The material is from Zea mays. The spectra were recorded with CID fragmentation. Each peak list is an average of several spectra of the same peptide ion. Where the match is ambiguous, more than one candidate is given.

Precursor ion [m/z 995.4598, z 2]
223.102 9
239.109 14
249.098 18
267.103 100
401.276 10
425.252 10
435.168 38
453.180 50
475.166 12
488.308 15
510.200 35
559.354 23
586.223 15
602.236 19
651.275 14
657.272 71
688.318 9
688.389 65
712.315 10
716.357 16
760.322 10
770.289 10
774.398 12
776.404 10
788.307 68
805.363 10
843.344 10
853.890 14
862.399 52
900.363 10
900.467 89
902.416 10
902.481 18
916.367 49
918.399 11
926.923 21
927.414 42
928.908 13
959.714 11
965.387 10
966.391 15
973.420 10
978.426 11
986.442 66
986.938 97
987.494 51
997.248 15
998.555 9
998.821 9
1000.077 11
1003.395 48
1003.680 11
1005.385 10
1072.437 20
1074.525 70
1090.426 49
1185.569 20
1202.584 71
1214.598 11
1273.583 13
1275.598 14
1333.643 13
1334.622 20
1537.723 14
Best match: HEWGFMQSSPDEASLLR (99%)
Chemical formula: C87H128N24O28S; Explained intensity: 78%; Bonds covered: 13 of 16; Order not fixed by the main ion series: P10-D11, L15-R17
Explained peaks: y3 at 401.28; y4 at 488.31; y5 at 559.35; y6 at 688.39; y8 at 900.47; y9 at 987.49; y10 at 1074.53; y11 at 1202.58; y12 at 1333.64; y14 at 1537.72; y15²⁺ at 862.40; y16²⁺ at 926.92; b2 at 267.10; b3 at 453.18; b4 at 510.20; b5 at 657.27; b6 at 788.31; b7 at 916.37; b8 at 1003.40; b9 at 1090.43; y11-NH3 at 1185.57; y15-NH3²⁺ at 853.89; y16-NH3²⁺ at 918.40; b2-H2O at 249.10; b3-H2O at 435.17; b6-H2O at 770.29; b9-H2O at 1072.44; b15-NH3²⁺ at 843.34; a2 at 239.11; a6 at 760.32; parent-H2O²⁺ at 986.44; parent-NH3²⁺ at 986.94; y16²⁺ iso1 at 927.41